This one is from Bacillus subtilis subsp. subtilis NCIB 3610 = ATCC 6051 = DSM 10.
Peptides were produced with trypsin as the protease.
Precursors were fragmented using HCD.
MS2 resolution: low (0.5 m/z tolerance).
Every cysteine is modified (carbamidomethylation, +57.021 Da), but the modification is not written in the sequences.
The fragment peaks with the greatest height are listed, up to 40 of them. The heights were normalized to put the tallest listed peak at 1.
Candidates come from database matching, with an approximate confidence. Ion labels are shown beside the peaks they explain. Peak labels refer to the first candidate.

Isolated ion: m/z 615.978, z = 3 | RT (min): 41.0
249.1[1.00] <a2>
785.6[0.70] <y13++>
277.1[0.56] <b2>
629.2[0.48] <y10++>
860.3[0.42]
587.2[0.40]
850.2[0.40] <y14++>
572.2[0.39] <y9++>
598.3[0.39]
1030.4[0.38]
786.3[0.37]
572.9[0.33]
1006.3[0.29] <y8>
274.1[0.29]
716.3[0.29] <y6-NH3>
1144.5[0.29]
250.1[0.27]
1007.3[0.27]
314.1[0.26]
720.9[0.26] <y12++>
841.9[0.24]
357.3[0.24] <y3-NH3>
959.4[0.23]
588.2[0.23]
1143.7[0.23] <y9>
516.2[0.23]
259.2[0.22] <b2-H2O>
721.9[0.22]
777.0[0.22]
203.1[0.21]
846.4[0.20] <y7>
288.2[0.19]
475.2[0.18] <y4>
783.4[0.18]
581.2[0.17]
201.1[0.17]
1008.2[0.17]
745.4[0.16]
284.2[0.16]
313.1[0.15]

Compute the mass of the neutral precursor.
The m/z less the proton mass (1.00728), all multiplied by 3, is 1844.912 Da.

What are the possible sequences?
FEEAIIHCIEETAKR
How sure: firm

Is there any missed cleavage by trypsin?
1 skipped, after K14.